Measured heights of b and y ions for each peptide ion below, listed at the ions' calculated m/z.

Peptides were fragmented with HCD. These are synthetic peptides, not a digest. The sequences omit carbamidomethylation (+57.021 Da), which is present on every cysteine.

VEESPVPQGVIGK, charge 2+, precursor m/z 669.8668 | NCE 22
* [147.113,3%] = y1
* [204.134,17%] = y2
* [229.118,62%] = b2
* [317.218,13%] = y3
* [349.713,3%] = y7++
* [358.161,27%] = b3
* [416.287,1%] = y4
* [445.193,44%] = b4
* [447.774,15%] = y9++
* [473.308,5%] = y5
* [491.290,13%] = y10++
* [542.246,6%] = b5
* [555.811,18%] = y11++
* [601.367,1%] = y6
* [620.333,7%] = y12++
* [641.314,34%] = b6
* [698.420,90%] = y7
* [797.488,5%] = y8
* [866.425,3%] = b8
* [894.541,100%] = y9
* [923.447,1%] = b9
* [981.573,42%] = y10
* [1022.515,9%] = b10
* [1110.615,49%] = y11
* [1135.599,10%] = b11
* [1192.621,2%] = b12
* [1239.658,3%] = y12

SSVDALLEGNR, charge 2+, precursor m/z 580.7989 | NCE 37
* [175.071,35%] = b2
* [175.119,56%] = y1
* [274.140,2%] = b3
* [289.162,4%] = y2
* [346.183,60%] = y3
* [389.167,13%] = b4
* [460.204,4%] = b5
* [475.226,53%] = y4
* [573.288,2%] = b6
* [588.310,99%] = y5
* [701.394,64%] = y6
* [772.431,71%] = y7
* [887.458,100%] = y8
* [986.527,17%] = y9
* [1073.559,2%] = y10

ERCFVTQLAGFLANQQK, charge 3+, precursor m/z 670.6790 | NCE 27
* [147.113,5%] = y1
* [275.171,4%] = y2
* [346.663,3%] = b5++
* [351.201,3%] = y6++
* [397.187,5%] = b6++
* [403.230,4%] = y3
* [424.735,6%] = y7++
* [453.246,4%] = y8++
* [461.216,21%] = b7++
* [488.764,6%] = y9++
* [517.273,26%] = y4
* [517.758,30%] = b8++
* [553.277,12%] = b9++
* [581.787,11%] = b10++
* [588.310,61%] = y5
* [593.250,4%] = b4
* [655.322,8%] = b11++
* [692.318,23%] = b5
* [701.394,39%] = y6
* [793.366,10%] = b6
* [848.462,19%] = y7
* [905.484,100%] = y8
* [921.425,51%] = b7
* [976.521,42%] = y9
* [1034.509,14%] = b8
* [1089.605,14%] = y10
* [1105.546,9%] = b9
* [1162.567,19%] = b10
* [1309.636,8%] = b11

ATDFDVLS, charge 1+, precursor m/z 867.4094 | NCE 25
* [173.092,3%] = b2
* [219.134,2%] = y2
* [288.119,14%] = b3
* [318.202,1%] = y3
* [435.187,9%] = b4
* [550.214,59%] = b5
* [580.298,2%] = y5
* [649.283,100%] = b6
* [762.367,47%] = b7

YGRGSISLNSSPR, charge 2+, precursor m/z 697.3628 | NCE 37
* [175.119,30%] = y1
* [221.092,12%] = b2
* [272.172,36%] = y2
* [359.204,13%] = y3
* [361.185,1%] = b7++
* [377.193,36%] = b3
* [417.727,1%] = b8++
* [434.215,4%] = b4
* [446.236,16%] = y4
* [474.749,9%] = b9++
* [509.270,7%] = y10++
* [518.265,7%] = b10++
* [521.247,6%] = b5
* [560.279,27%] = y5
* [587.320,11%] = y11++
* [615.831,12%] = y12++
* [634.331,12%] = b6
* [673.363,30%] = y6
* [721.363,21%] = b7
* [760.395,80%] = y7
* [834.447,27%] = b8
* [873.479,29%] = y8
* [948.490,24%] = b9
* [960.511,25%] = y9
* [1017.532,100%] = y10
* [1035.522,14%] = b10
* [1122.554,35%] = b11
* [1219.607,4%] = b12

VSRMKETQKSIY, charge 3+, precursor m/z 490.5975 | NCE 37
* [182.081,100%] = y1
* [187.108,4%] = b2
* [295.165,6%] = y2
* [301.676,2%] = b5++
* [343.209,19%] = b3
* [366.197,22%] = b6++
* [416.721,7%] = b7++
* [474.249,11%] = b4
* [480.750,6%] = b8++
* [498.772,1%] = y8++
* [510.292,10%] = y4
* [544.798,34%] = b9++
* [588.314,43%] = b10++
* [602.344,34%] = b5
* [638.351,4%] = y5
* [644.856,9%] = b11++
* [685.858,6%] = y11++
* [731.387,15%] = b6
* [739.398,3%] = y6
* [832.435,9%] = b7
* [960.493,27%] = b8
* [1088.588,5%] = b9

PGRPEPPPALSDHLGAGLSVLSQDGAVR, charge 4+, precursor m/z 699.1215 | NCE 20
* [175.119,7%] = y1
* [366.685,21%] = y7++
* [402.246,19%] = y4
* [423.227,18%] = y8++
* [472.762,4%] = y9++
* [516.278,5%] = y10++
* [517.273,37%] = y5
* [588.313,4%] = b18+++
* [601.330,4%] = y12++
* [617.323,32%] = b19+++
* [632.338,3%] = y19+++
* [634.331,5%] = b6
* [645.331,32%] = y6
* [650.346,13%] = b20+++
* [676.341,7%] = b13++
* [688.041,25%] = b21+++
* [688.367,20%] = y21+++
* [717.052,22%] = b22+++
* [732.363,100%] = y7
* [732.883,6%] = b14++
* [798.080,12%] = b24+++
* [817.087,7%] = b25+++
* [825.423,13%] = b17++
* [845.448,38%] = y8
* [881.965,29%] = b18++
* [925.481,52%] = b19++
* [944.516,5%] = y9
* [975.016,93%] = b20++
* [1031.548,32%] = y10
* [1031.558,32%] = b21++
* [1032.048,34%] = y21++
* [1075.074,6%] = b22++

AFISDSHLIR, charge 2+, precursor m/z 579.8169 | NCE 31
* [175.119,10%] = y1
* [219.113,41%] = b2
* [288.203,6%] = y2
* [313.193,1%] = y5++
* [332.197,5%] = b3
* [370.706,4%] = y6++
* [401.287,6%] = y3
* [414.222,19%] = y7++
* [419.229,3%] = b4
* [470.764,26%] = y8++
* [538.346,7%] = y4
* [544.298,8%] = y9++
* [625.378,27%] = y5
* [740.405,20%] = y6
* [758.347,1%] = b7
* [827.437,100%] = y7
* [871.431,1%] = b8
* [940.521,51%] = y8
* [984.515,1%] = b9
* [1087.589,1%] = y9

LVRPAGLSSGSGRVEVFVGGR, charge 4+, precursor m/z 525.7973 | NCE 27
* [175.119,4%] = y1
* [194.619,5%] = y4++
* [213.160,4%] = b2
* [268.153,6%] = y5++
* [289.162,21%] = y3
* [297.690,4%] = b6++
* [354.232,15%] = b7++
* [369.261,4%] = b3
* [388.230,18%] = y4
* [397.748,12%] = b8++
* [465.244,8%] = y14+++
* [535.299,13%] = y5
* [538.304,14%] = y10++
* [581.820,23%] = y11++
* [594.372,51%] = b6
* [610.331,100%] = y12++
* [630.010,16%] = y19+++
* [653.847,92%] = y13++
* [663.033,9%] = y20+++
* [697.363,74%] = y14++
* [707.456,47%] = b7
* [733.907,11%] = b15++
* [783.442,15%] = b16++
* [794.488,13%] = b8
* [856.976,6%] = b17++

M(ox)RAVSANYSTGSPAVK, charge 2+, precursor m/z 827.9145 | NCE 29
* [147.113,35%] = y1
* [246.181,26%] = y2
* [375.181,8%] = b3
* [414.271,100%] = y4
* [474.249,12%] = b4
* [558.325,8%] = y6
* [621.283,10%] = b12++
* [632.318,8%] = b6
* [705.328,26%] = b14++
* [909.425,20%] = b8
* [996.457,10%] = b9
* [1097.504,13%] = b10
* [1154.526,14%] = b11
* [1181.580,14%] = y12
* [1241.558,73%] = b12
* [1409.648,22%] = b14
* [1508.716,11%] = b15

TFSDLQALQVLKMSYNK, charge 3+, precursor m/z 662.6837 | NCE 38
* [147.113,80%] = y1
* [249.123,88%] = b2
* [261.156,100%] = y2
* [336.155,10%] = b3
* [424.219,41%] = y3
* [511.251,62%] = y4
* [642.292,78%] = y5
* [647.863,8%] = y11++
* [770.387,93%] = y6
* [883.471,89%] = y7
* [982.539,62%] = y8
* [1110.598,29%] = y9
* [1223.682,43%] = y10
* [1294.719,36%] = y11

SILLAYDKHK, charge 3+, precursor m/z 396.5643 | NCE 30
* [147.113,10%] = y1
* [201.123,29%] = b2
* [284.172,36%] = y2
* [314.207,2%] = b3
* [345.682,8%] = y5++
* [381.201,20%] = y6++
* [412.267,14%] = y3
* [437.743,26%] = y7++
* [494.285,22%] = y8++
* [527.294,15%] = y4
* [690.357,33%] = y5
* [761.394,100%] = y6
* [874.478,18%] = y7

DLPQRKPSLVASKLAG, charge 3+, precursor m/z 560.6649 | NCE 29
* [147.076,20%] = y2
* [229.118,24%] = b2
* [260.160,6%] = y3
* [323.200,2%] = y7++
* [326.171,1%] = b3
* [379.742,1%] = y8++
* [388.255,2%] = y4
* [418.243,3%] = b7++
* [461.759,1%] = b8++
* [471.785,12%] = y10++
* [475.287,9%] = y5
* [518.301,1%] = b9++
* [535.832,1%] = y11++
* [546.325,27%] = y6
* [567.835,3%] = b10++
* [603.354,4%] = b11++
* [610.331,2%] = b5
* [613.883,4%] = y12++
* [645.393,16%] = y7
* [646.870,5%] = b12++
* [677.912,7%] = y13++
* [710.917,30%] = b13++
* [726.438,100%] = y14++
* [738.426,10%] = b6
* [758.477,5%] = y8
* [767.459,13%] = b14++
* [845.509,2%] = y9
* [942.562,2%] = y10
* [1035.595,1%] = b9

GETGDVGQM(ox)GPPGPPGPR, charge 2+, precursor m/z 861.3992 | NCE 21
* [272.172,12%] = y2
* [288.119,7%] = b3
* [329.193,6%] = y3
* [426.246,8%] = y4
* [460.167,17%] = b5
* [523.299,40%] = y5
* [553.774,6%] = y11++
* [559.236,56%] = b6
* [580.320,15%] = y6
* [582.285,8%] = y12++
* [616.257,12%] = b7
* [631.819,42%] = y13++
* [677.373,18%] = y7
* [689.333,10%] = y14++
* [717.843,25%] = y15++
* [744.316,18%] = b8
* [768.367,77%] = y16++
* [774.426,67%] = y8
* [831.447,84%] = y9
* [891.351,36%] = b9
* [948.373,31%] = b10
* [978.483,47%] = y10
* [1045.426,6%] = b11
* [1106.541,13%] = y11
* [1142.478,5%] = b12
* [1163.563,100%] = y12
* [1199.500,19%] = b13
* [1262.631,17%] = y13
* [1450.627,9%] = b16